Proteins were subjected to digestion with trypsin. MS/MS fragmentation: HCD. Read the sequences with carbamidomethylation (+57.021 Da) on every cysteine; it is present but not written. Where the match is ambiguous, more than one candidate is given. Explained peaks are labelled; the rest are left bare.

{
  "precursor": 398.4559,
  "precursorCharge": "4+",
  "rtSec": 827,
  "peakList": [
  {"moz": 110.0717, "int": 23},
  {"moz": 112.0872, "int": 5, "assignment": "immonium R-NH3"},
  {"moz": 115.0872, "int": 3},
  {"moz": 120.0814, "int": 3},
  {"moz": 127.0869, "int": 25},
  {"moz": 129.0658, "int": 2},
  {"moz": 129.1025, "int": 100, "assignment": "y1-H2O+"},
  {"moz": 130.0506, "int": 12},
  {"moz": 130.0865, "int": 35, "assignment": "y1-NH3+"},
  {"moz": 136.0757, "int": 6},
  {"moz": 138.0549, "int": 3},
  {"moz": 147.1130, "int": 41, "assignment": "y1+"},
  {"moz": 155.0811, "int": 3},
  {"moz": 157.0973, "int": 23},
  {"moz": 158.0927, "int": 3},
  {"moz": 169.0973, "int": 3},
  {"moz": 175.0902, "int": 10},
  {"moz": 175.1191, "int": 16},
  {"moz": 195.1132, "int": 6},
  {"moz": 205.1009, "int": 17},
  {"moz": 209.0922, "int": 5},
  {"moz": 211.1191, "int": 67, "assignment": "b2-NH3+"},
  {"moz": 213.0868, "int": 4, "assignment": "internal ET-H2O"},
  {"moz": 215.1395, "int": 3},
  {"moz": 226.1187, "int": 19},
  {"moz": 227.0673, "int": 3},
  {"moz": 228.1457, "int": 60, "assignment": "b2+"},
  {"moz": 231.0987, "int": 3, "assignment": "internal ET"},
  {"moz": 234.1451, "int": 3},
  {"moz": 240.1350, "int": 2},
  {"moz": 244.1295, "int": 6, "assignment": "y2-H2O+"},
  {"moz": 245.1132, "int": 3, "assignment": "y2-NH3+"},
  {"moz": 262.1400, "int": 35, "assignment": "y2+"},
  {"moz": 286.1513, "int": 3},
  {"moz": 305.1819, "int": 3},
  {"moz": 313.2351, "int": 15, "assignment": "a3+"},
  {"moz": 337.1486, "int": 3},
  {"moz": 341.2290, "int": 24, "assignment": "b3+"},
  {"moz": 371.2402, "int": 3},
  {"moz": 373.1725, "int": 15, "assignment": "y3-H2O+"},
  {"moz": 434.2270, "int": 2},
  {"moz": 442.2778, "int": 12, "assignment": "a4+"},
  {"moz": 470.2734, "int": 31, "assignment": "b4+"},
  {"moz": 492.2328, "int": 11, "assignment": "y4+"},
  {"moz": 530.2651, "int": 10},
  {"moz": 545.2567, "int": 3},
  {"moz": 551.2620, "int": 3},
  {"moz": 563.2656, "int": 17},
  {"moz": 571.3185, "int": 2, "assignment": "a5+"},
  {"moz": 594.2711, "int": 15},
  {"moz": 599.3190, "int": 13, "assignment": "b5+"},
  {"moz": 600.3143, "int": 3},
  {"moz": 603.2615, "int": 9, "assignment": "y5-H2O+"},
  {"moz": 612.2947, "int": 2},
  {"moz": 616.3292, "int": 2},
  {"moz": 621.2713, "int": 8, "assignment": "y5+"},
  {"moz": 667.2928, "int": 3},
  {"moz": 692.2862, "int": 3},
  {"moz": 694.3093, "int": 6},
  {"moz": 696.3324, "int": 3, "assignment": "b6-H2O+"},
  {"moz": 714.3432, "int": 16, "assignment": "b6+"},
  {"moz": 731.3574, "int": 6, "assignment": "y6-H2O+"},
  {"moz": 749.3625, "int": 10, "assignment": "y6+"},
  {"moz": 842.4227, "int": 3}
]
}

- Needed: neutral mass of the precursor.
  1589.794 Da, i.e. (m/z − 1.00728) × 4.

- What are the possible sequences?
  1. ARIEEDKKETEDK (0.99)

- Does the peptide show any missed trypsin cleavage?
  The number of missed sites is 3: after R2, K7 and K8.

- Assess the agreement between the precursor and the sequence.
  Theory gives m/z 398.4547; the error is then +3.0 ppm.